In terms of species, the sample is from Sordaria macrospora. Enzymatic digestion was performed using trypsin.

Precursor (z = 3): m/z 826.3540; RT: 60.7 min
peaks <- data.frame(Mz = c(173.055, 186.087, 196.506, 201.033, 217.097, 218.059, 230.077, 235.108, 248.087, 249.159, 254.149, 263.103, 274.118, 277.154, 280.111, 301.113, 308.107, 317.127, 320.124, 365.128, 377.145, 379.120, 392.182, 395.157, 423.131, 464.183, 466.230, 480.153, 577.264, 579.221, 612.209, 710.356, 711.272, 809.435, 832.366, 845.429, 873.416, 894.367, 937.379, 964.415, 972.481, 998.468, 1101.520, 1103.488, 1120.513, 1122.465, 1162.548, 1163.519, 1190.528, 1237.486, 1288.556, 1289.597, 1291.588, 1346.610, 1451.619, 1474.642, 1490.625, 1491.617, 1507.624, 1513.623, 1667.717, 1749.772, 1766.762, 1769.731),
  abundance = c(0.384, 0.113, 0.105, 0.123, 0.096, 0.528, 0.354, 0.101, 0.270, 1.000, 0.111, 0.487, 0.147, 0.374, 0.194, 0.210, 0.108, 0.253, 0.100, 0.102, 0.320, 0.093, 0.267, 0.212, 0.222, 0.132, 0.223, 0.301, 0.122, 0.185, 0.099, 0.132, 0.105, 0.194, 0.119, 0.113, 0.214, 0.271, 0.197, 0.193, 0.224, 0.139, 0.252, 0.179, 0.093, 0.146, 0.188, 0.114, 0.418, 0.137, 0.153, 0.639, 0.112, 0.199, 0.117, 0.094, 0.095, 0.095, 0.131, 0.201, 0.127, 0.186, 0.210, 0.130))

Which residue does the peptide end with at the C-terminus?
G = glycine.

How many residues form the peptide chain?
It has 23 residues.

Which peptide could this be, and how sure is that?
YLDGQGMEYGQDRPGVVGC(cam)FDGG (99%)

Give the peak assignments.
mz,ion
248.087,y3
395.157,y4
612.209,y6
711.272,y7
964.415,y10
1120.513,y11
277.154,b2
392.182,b3
577.264,b5
894.367,b8
1513.623,b13
1667.717,b15
1766.762,b16
230.077,y3-H2O
377.145,y4-H2O
1103.488,y11-NH3
1749.772,b16-NH3
249.159,a2
254.149,PGV internal
301.113,DGQ internal
317.127,QGM internal
320.124,FDG internal
365.128,GC(cam)F internal
423.131,C(cam)FD internal
480.153,GC(cam)FD internal

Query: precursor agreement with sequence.
-0.9 ppm, based on a calculated m/z of 826.3547.

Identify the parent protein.
DUF7907 domain-containing protein (SMACR_09233, A0A8S8ZDT7), residues 236 to 258.